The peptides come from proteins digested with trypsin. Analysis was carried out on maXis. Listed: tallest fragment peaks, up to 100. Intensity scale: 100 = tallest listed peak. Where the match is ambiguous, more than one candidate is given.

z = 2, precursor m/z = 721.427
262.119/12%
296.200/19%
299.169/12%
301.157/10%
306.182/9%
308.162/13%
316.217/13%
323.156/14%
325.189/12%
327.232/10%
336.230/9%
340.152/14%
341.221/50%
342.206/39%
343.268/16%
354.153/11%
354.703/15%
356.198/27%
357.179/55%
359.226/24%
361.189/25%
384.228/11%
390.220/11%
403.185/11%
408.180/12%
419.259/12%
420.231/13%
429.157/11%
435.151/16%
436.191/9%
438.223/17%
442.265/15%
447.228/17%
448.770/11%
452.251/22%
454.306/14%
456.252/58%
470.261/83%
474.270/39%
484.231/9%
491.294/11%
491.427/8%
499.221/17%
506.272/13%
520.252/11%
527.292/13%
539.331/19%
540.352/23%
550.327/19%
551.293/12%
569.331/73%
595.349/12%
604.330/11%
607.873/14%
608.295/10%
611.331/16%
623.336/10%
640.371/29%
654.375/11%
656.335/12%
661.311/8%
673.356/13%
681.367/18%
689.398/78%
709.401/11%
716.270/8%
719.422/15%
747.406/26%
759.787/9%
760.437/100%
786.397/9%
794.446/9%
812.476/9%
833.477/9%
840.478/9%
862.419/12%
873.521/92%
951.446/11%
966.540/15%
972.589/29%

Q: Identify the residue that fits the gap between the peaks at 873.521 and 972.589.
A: The spacing comes out at 99.068. That corresponds to valine (V), residue mass 99.068.

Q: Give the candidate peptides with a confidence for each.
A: IDLQVLASKLEGR
Assignment confidence: 0.99

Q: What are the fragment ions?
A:
ion	m/z
y3 +EGR	361.189
y4 +L	474.270
y6 +SK	689.398
y7 +A	760.437
y8 +L	873.521
y9 +V	972.589
b3 +IDL	342.206
b4 +Q	470.261
b5 +V	569.331
b8 +LAS	840.478
b4-H2O	452.251
a4	442.265
LQV internal	341.221
DLQ internal	357.179
LQVL internal	454.306

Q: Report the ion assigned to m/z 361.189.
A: It is y3 at m/z 361.189: the last 3 residues (EGR), charge 1+.

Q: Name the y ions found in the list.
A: y3, y4, y6, y7, y8 and y9.